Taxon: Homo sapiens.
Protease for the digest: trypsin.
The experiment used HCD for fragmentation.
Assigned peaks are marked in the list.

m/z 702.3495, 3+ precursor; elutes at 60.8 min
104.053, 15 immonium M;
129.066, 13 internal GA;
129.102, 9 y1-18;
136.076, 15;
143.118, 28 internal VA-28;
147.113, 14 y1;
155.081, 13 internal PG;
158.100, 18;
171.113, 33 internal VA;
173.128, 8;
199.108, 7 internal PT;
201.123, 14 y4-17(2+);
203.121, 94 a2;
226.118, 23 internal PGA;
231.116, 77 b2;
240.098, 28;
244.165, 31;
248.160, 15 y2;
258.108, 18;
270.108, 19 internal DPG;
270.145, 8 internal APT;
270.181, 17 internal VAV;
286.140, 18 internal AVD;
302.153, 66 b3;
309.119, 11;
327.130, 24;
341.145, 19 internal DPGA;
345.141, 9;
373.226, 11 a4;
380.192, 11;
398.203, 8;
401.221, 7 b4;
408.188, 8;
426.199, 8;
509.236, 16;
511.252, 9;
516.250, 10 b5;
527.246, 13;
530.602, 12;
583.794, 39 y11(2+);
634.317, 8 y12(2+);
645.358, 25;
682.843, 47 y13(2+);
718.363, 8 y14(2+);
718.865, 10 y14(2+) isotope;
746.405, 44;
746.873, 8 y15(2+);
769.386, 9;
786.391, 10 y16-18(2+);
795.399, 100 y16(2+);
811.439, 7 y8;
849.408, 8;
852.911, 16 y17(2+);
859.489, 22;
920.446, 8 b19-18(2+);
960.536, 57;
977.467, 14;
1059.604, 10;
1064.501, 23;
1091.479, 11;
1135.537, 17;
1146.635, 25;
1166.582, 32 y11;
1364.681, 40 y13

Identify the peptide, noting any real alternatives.
MVAVDPGAPTPEEHAQGAVTK - 0.99

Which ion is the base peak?
mz=795.399; ion=y16(2+); description=the last 16 residues (PGAPTPEEHAQGAVTK), charge 2+

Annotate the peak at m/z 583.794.
The peak at m/z 583.794 is y11(2+): the last 11 residues (PEEHAQGAVTK), charge 2+.

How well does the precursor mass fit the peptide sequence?
Taking 702.3492 as the calculated m/z, the error equals +0.4 ppm.